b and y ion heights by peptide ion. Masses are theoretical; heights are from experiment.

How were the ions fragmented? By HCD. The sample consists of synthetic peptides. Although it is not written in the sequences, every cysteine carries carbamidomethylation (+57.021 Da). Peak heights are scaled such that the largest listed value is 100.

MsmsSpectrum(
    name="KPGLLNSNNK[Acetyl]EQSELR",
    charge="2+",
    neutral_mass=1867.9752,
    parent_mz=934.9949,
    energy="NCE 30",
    peaks=[(870.947, 100, "y15^2+"), (1360.645, 44, "y11"), (1246.602, 29, "y10"), (1643.835, 25, "y14"), (288.203, 24, "y2"), (1473.729, 23, "y12"), (226.155, 21, "b2"), (1159.570, 18, "y9"), (509.345, 17, "b5"), (175.119, 16, "y1"), (632.336, 16, "y5"), (761.379, 16, "y6"), (504.278, 15, "y4"), (396.261, 14, "b4"), (1045.527, 14, "y8"), (1740.887, 10, "y15"), (931.484, 9, "y7"), (1581.787, 9, "b14"), (623.388, 8, "b6"), (1586.813, 8, "y13"), (822.421, 4, "y14^2+"), (1237.654, 4, "b11"), (1694.871, 4, "b15"), (283.176, 3, "b3"), (417.246, 3, "y3"), (1108.611, 3, "b10"), (1365.712, 3, "b12")]
)

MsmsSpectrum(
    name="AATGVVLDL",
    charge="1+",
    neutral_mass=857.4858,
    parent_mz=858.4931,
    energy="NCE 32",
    peaks=[(400.219, 100, "b5"), (499.287, 40, "b6"), (301.151, 34, "b4"), (247.129, 15, "y2"), (727.398, 8, "b8"), (244.129, 7, "b3"), (612.372, 7, "b7"), (459.281, 6, "y4"), (360.213, 5, "y3"), (143.081, 3, "b2")]
)

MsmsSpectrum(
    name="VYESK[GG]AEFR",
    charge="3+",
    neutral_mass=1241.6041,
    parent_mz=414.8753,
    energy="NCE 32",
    peaks=[(522.267, 100, "y4"), (322.187, 65, "y2"), (451.230, 42, "y3"), (851.437, 32, "y6"), (175.119, 18, "y1"), (263.139, 15, "b2"), (764.405, 9, "y5"), (426.222, 8, "y6^2+"), (980.480, 8, "y7"), (382.706, 4, "y5^2+"), (392.182, 2, "b3"), (572.275, 2, "y8^2+"), (479.214, 1, "b4"), (534.753, 1, "b8^2+")]
)

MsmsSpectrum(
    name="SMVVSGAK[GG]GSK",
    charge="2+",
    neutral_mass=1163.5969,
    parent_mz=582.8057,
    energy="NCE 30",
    peaks=[(748.395, 100, "y7"), (847.463, 81, "y8"), (219.080, 71, "b2"), (318.148, 52, "b3"), (946.532, 36, "y9"), (661.363, 35, "y6"), (473.769, 11, "y9^2+"), (147.113, 7, "y1"), (291.166, 7, "y3"), (417.217, 6, "b4"), (424.235, 5, "y8^2+"), (533.304, 5, "y4"), (604.341, 5, "y5"), (504.249, 3, "b5"), (374.701, 2, "y7^2+")]
)

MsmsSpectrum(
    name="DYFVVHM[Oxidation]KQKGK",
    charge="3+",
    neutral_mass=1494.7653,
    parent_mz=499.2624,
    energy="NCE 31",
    peaks=[(609.345, 100, "y10^2+"), (535.811, 37, "y9^2+"), (486.276, 28, "y8^2+"), (279.098, 22, "b2"), (436.742, 19, "y7^2+"), (204.134, 7, "y2"), (426.166, 6, "b3"), (147.113, 5, "y1"), (735.418, 4, "y6"), (872.477, 4, "y7"), (332.229, 3, "y3"), (588.383, 3, "y5"), (368.213, 2, "y6^2+"), (460.288, 2, "y4"), (690.876, 2, "y11^2+"), (971.545, 2, "y8")]
)

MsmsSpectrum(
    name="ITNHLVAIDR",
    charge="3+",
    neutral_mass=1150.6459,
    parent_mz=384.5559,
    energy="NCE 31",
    peaks=[(573.336, 100, "y5"), (686.420, 72, "y6"), (474.267, 67, "y4"), (412.243, 55, "y7^2+"), (175.119, 47, "y1"), (519.788, 29, "y9^2+"), (466.241, 20, "b4"), (403.230, 17, "y3"), (823.478, 17, "y7"), (290.146, 9, "y2"), (469.264, 9, "y8^2+"), (215.139, 5, "b2"), (579.325, 5, "b5"), (233.624, 3, "b4^2+")]
)

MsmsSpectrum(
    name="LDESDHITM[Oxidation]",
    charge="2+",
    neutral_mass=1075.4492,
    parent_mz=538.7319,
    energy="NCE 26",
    peaks=[(166.053, 100, "y1"), (963.372, 77, "y8"), (848.345, 69, "y7"), (229.118, 61, "b2"), (719.303, 37, "y6"), (911.411, 26, "b8"), (267.101, 21, "y2"), (697.279, 17, "b6"), (810.363, 13, "b7"), (358.161, 10, "b3"), (632.271, 9, "y5")]
)

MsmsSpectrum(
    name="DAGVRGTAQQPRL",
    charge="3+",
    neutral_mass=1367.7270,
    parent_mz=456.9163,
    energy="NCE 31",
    peaks=[(591.839, 100, "y11^2+"), (385.256, 40, "y3"), (513.314, 19, "y4"), (187.071, 18, "b2"), (728.369, 10, "b8"), (627.357, 8, "y12^2+"), (641.373, 8, "y5"), (563.328, 7, "y10^2+"), (856.427, 7, "b9"), (513.794, 6, "y9^2+"), (657.331, 5, "b7"), (193.132, 4, "y3^2+"), (244.093, 3, "b3"), (288.203, 2, "y2"), (712.410, 2, "y6"), (870.479, 2, "y8"), (132.102, 1, "y1"), (321.190, 1, "y5^2+"), (364.688, 1, "b8^2+"), (428.717, 1, "b9^2+")]
)